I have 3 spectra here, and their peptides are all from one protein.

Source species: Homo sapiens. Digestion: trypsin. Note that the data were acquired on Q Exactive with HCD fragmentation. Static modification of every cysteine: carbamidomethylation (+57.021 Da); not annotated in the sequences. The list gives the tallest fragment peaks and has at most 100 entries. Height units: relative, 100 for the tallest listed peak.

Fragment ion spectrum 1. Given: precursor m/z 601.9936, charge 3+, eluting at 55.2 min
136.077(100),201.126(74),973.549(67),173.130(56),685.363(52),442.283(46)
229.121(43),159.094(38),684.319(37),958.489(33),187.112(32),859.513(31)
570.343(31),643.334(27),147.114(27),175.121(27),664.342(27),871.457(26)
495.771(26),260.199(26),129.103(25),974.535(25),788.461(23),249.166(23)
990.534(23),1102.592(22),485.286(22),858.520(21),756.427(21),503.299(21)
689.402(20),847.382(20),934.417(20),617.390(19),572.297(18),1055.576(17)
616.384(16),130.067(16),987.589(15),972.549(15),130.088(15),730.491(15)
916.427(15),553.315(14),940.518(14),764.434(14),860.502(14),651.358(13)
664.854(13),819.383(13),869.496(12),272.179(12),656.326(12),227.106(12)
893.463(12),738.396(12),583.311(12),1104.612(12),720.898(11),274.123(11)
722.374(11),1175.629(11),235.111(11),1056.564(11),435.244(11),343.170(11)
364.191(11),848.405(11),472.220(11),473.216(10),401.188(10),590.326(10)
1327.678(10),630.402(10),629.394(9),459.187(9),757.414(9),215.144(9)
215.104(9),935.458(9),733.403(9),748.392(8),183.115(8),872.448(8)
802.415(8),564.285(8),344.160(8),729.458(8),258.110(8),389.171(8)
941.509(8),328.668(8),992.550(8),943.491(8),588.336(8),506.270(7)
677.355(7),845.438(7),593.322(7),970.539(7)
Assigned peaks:
  175.12 y1 +R
  435.24 y3 +YP
  572.30 y4 +H
  643.33 y5 +A
  756.43 y6 +I
  869.50 y7 +L
  940.52 y8 +A
  1055.58 y9 +D
  1327.68 y12 +GSQ
  664.34 y12^2
  720.90 y13^2 +I
  802.42 y14^2 +Y
  201.13 b2 +SI
  364.19 b3 +Y
  935.46 b9
  685.36 b13^2
  583.31 y10-18^2
  183.12 b2-18
  847.38 b8-17
  173.13 a2
  136.08 immonium Y
Candidate: SIYIGSQDALIAHYPR, 99%

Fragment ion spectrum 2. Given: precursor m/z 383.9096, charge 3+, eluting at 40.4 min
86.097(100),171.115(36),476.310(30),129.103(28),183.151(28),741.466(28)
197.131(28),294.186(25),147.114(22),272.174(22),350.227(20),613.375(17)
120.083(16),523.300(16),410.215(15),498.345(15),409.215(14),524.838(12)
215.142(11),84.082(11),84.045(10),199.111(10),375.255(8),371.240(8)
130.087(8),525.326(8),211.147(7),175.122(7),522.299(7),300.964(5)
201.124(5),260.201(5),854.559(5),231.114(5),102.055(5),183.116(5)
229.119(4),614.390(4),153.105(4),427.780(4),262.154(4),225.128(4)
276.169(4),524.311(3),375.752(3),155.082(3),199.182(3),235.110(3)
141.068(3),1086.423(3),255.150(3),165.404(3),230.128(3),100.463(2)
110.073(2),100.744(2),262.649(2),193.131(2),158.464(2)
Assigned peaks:
  175.12 y1 +R
  272.17 y2 +P
  193.13 y3^2 +L
  498.35 y4 +L
  613.38 y5 +D
  741.47 y6 +K
  371.24 y6^2
  854.56 y7 +I
  427.78 y7^2
  476.31 y8^2 +P
  524.84 y9^2 +P
  350.23 y9^3
  199.11 b2 +TP
  255.15 y2-17
  171.12 a2
  183.15 int. PI-28
  211.15 int. PI
  84.08 immonium K-17
  86.10 immonium L/I
Candidate: TPPIKDLLPR, 99%

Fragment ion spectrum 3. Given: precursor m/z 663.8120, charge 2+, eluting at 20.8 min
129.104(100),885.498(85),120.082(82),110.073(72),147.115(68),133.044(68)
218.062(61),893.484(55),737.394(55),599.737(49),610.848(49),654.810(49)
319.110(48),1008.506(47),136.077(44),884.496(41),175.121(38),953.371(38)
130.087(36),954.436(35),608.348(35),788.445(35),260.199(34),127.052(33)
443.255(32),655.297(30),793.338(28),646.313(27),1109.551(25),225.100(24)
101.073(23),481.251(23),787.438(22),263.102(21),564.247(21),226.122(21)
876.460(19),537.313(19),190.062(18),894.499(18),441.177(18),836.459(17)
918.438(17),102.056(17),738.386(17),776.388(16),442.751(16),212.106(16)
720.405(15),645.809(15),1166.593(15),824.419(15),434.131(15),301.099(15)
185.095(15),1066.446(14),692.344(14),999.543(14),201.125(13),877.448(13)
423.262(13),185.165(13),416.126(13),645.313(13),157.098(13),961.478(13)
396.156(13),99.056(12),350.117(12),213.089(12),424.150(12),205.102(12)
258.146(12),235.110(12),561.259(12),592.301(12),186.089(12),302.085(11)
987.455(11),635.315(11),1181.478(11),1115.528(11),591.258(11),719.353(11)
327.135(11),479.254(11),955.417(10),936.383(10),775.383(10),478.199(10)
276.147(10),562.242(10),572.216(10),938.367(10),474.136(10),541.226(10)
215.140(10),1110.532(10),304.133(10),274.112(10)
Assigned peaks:
  147.12 y1 +K
  260.20 y2 +I
  423.26 y3 +Y
  537.31 y4 +N
  608.35 y5 +A
  737.39 y6 +E
  836.46 y7 +V
  893.48 y8 +G
  1008.51 y9 +D
  1109.55 y10 +T
  1166.59 y11 +G
  218.06 b2 +CG
  319.11 b3 +T
  434.13 b4 +D
  129.10 y1-18
  130.09 y1-17
  876.46 y8-17
  301.10 b3-18
  416.13 b4-18
  572.22 b6-18
  133.04 a1
  190.06 a2
  654.81 precursor-18^2
  655.30 precursor-17^2
  478.20 int. EANY
  102.06 immonium E
  136.08 immonium Y
Candidate: CGTDGVEANYIK, 99%

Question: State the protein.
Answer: Splicing factor 3B subunit 1 (SF3B1, O75533).

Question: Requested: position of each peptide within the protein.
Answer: CGTDGVEANYIK (796-807), TPPIKDLLPR (1010-1019), SIYIGSQDALIAHYPR (1271-1286).

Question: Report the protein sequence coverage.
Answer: The peptides include 38 of the 1304 residues of the protein (3%).